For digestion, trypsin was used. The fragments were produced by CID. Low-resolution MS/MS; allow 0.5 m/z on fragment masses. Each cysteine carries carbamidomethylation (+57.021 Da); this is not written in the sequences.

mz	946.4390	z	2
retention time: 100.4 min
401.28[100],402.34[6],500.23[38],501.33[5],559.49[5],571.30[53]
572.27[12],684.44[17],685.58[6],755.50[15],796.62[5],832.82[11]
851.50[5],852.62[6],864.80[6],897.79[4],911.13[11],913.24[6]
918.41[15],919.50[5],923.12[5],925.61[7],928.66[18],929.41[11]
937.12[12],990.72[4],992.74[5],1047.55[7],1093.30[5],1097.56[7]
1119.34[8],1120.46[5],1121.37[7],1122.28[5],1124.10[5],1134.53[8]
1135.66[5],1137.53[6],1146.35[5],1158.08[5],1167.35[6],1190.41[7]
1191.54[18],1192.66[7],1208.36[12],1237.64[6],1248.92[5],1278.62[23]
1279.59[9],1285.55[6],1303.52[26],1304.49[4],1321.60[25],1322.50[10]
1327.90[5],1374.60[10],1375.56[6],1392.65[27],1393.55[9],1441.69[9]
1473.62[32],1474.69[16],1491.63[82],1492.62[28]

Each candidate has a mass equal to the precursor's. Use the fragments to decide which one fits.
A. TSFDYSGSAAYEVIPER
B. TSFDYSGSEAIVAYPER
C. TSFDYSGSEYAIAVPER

C

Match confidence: firm
Peaks accounted for: 401.28 is y3, 402.34 is y3 M+1, 500.23 is y4, 501.33 is y4 M+1, 571.30 is y5, 572.27 is y5 M+1, 684.44 is y6, 685.58 is y6 M+1, 755.50 is y7, 852.62 is y15++, 918.41 is y8, 919.50 is y8 M+1, 1047.55 is y9, 1119.34 is b10-H2O, 1120.46 is b10-H2O M+1, 1134.53 is y10, 1135.66 is y10 M+1, 1137.53 is b10, 1190.41 is b11-H2O, 1191.54 is y11, 1192.66 is y11 M+1, 1208.36 is b11, 1278.62 is y12, 1279.59 is y12 M+1, 1303.52 is b12-H2O, 1304.49 is b12-H2O M+1, 1321.60 is b12, 1322.50 is b12 M+1, 1374.60 is b13-H2O, 1375.56 is b13-H2O M+1, 1392.65 is b13, 1393.55 is b13 M+1, 1441.69 is y13, 1473.62 is b14-H2O, 1474.69 is b14-H2O M+1, 1491.63 is b14, 1492.62 is b14 M+1